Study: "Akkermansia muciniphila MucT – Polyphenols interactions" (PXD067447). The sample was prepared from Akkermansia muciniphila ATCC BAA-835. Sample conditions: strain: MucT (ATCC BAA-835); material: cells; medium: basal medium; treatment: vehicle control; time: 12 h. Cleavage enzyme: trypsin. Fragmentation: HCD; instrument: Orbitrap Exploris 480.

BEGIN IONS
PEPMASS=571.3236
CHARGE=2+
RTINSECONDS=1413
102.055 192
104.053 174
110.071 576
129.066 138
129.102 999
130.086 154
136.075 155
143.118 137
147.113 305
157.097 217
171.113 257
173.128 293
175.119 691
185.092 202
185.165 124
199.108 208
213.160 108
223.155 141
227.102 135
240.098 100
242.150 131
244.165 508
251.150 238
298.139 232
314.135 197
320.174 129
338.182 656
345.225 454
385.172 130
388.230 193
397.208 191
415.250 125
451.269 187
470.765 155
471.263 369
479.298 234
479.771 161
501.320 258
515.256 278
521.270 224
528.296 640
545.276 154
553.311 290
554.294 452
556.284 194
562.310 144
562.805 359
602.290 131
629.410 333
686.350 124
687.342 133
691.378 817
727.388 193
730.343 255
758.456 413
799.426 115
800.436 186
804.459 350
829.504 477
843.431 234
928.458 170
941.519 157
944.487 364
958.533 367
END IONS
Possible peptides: {"SLHLPDFGKK": "99%"}
Mods: none | Formula: C53H84N14O14 | Monoisotopic mass: 1140.6291 Da | Error: +3.1 ppm | Backbone bonds with an ion: 5 of 9 | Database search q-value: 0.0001 | Precursor neutral mass: 1140.633 Da | Order not shown by the fragments: S1-L2, P5-D6, F7-K9
Fragment annotation: immonium H 110.071, y1-H2O 129.102, y1-NH3 130.086, y1 147.113, a2 173.128, b3-H2O 320.174, b3 338.182, b4 451.269, y8^2+ 471.263, y4 479.298, int(PDFGK) 545.276, precursor-NH3^2+ 562.805, y6 691.378, y7 804.459, y8 941.519